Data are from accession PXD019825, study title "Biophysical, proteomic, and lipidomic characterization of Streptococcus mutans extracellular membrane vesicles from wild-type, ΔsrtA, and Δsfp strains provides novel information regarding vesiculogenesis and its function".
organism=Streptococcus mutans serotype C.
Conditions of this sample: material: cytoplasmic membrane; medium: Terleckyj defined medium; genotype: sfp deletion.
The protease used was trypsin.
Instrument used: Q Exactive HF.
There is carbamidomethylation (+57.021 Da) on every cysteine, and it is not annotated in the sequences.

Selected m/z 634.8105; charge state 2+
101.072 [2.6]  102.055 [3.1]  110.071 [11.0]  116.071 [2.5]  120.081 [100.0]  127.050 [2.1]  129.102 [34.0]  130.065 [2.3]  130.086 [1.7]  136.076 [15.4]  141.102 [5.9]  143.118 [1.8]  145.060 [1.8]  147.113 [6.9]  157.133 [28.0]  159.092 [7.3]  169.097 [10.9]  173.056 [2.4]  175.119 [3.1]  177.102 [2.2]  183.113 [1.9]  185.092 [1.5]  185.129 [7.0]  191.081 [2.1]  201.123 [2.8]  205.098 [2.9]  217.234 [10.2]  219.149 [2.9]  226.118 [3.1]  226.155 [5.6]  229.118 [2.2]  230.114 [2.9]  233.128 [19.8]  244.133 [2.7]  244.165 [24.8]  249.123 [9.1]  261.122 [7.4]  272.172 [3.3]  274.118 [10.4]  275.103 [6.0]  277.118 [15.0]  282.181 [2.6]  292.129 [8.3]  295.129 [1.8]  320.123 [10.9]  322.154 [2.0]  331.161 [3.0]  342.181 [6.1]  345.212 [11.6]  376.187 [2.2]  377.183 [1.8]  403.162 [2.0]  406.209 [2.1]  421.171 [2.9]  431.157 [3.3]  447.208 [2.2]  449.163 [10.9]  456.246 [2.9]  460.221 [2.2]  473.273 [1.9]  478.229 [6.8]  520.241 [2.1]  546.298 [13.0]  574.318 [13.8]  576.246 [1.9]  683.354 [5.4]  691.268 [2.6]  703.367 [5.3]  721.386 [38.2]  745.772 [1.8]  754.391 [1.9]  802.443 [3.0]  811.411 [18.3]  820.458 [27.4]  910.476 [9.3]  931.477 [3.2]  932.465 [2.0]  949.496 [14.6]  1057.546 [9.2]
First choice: N(deam)GFEVFTQTPK
P(correct): 99%
Could also be: none found
Monoisotopic mass: 1267.6085 Da | Intensity explained: 60% | Bonds covered: 9 of 10
Fragment matches: 101.072 imm. Q | 102.055 imm. E | 120.081 imm. F | 129.102 y1-H2O+ | 130.086 y1-NH3+ | 145.060 a2+ | 147.113 y1+ | 173.056 b2+ | 177.102 GF-CO internal | 201.123 EV-CO internal | 205.098 GF internal | 226.155 y2-H2O+ | 229.118 EV internal | 230.114 TQ internal | 244.165 y2+ | 249.123 FT internal | 277.118 FE internal | 292.129 a3+ | 320.123 b3+ | 331.161 TQT internal | 345.212 y3+ | 376.187 FEV internal | 377.183 FTQ internal | 421.171 a4+ | 431.157 b4-H2O+ | 449.163 b4+ | 456.246 y4-NH3+ | 473.273 y4+ | 478.229 FTQT internal | 574.318 y5+ | 721.386 y6+ | 802.443 y7-H2O+ | 820.458 y7+ | 931.477 y8-H2O+ | 932.465 y8-NH3+ | 949.496 y8+